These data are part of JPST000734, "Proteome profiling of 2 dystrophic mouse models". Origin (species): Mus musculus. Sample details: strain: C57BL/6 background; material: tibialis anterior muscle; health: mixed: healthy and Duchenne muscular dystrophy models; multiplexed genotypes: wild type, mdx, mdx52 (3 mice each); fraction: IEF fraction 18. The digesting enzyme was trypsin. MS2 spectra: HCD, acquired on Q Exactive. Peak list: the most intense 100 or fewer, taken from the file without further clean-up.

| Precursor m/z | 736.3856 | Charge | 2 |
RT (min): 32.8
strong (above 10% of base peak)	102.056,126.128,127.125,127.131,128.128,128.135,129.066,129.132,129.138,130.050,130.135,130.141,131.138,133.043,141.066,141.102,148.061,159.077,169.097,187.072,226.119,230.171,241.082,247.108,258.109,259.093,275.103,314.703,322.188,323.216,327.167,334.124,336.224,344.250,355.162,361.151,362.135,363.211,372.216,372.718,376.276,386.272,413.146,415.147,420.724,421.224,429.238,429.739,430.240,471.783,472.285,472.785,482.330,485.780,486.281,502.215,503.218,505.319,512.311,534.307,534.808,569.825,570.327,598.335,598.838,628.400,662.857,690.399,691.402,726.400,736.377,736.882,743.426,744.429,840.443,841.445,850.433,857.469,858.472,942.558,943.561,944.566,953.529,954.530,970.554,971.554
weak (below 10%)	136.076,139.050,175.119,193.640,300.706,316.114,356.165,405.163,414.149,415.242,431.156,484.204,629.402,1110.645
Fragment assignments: 102.056 -> immonium E, 126.128 -> reporter, 127.125 -> reporter, 127.131 -> reporter, 128.128 -> reporter, 128.135 -> reporter, 129.066 -> AG internal, 129.132 -> reporter, 129.138 -> reporter, 130.050 -> y1-18, 130.135 -> reporter, 130.141 -> reporter, 131.138 -> reporter, 141.102 -> PA-28 internal, 148.061 -> y1, 159.077 -> GE-28 internal, 169.097 -> PA internal, 187.072 -> GE internal, 226.119 -> PAG internal, 230.171 -> whole tag, 258.109 -> AGE internal, 259.093 -> y2-18, 316.114 -> y3-18, 334.124 -> y3, 355.162 -> PAGE internal, 356.165 -> PAGE internal isotope, 386.272 -> b1, 405.163 -> y4, 420.724 -> b5-17^2+, 421.224 -> b5-17^2+ isotope, 429.238 -> b5^2+, 429.739 -> b5^2+ isotope, 430.240 -> b5^2+ 2nd isotope, 482.330 -> b2-17, 484.204 -> y5-18, 485.780 -> b6^2+, 486.281 -> b6^2+ isotope, 502.215 -> y5, 503.218 -> y5 isotope, 534.307 -> b7^2+, 534.808 -> b7^2+ isotope, 569.825 -> b8^2+, 570.327 -> b8^2+ isotope, 598.335 -> b9^2+, 598.838 -> b9^2+ isotope, 628.400 -> b3, 629.402 -> b3 isotope, 662.857 -> b10^2+, 726.400 -> b4-17, 743.426 -> b4, 744.429 -> b4 isotope, 840.443 -> b5-17, 841.445 -> b5-17 isotope, 857.469 -> b5, 858.472 -> b5 isotope, 942.558 -> a6, 943.561 -> a6 isotope, 944.566 -> a6 2nd isotope, 953.529 -> b6-17, 954.530 -> b6-17 isotope, 970.554 -> b6, 971.554 -> b6 isotope
Proposed sequence: (tmt)-RIEDNLPAGEE 0.99
PTMs: a TMT 6/10/11-plex tag on the N-terminus
Formula: C59[13C]4H103N16[15N]O23
Precursor error: +3.3 ppm
From protein: Trafficking protein particle complex subunit 3 (Trappc3, O55013)
Taxon: Mus musculus
Precursor neutral mass: 1470.757 Da
Residues the ladder does not order: I2-E3